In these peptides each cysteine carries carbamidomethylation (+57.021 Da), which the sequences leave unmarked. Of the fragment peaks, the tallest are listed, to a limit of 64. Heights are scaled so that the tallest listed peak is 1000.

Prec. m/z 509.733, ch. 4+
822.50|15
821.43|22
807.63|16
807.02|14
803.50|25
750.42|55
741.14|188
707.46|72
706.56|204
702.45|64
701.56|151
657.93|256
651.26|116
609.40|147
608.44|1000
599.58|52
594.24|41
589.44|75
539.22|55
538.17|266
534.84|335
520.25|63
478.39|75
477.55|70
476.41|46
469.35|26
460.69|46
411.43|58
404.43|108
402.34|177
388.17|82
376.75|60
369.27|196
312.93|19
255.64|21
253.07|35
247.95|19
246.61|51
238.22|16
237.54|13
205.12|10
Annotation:
| m/z | ion |
|---|---|
| 376.75 | y5²⁺ |
| 534.84 | y8²⁺ |
| 608.44 | y9²⁺ |
| 657.93 | y10²⁺ |
| 701.56 | y11²⁺ |
| 253.07 | b2 |
| 538.17 | b5 |
| 821.43 | b8 |
| 411.43 | b8²⁺ |
| 520.25 | b5-H2O |
| 402.34 | b8-H2O²⁺ |
| 539.22 | b5+i |
Proposed peptides:
  DHSPTPSVFNSDEERYR - 99%
Bonds covered: 7 of 16; Source protein: Pre-mRNA 3'-end-processing factor FIP1 (Fip1l1, Q9D824); Precursor neutral mass: 2034.903 Da; Order not shown by the fragments: D1-H2, S3-T5, N10-D12, E13-R17

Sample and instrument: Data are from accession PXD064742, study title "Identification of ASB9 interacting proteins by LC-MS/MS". Sample organism: Mus musculus. Experimental condition: material: testis lysate; treatment: immunoprecipitation with anti-ASB9 antibody; extract: ASB9 immunoprecipitate, in-gel digest. The protein sample was treated with trypsin for digestion. Analysis was carried out on LTQ Orbitrap Velos. Fragment m/z values are accurate only to about 0.5.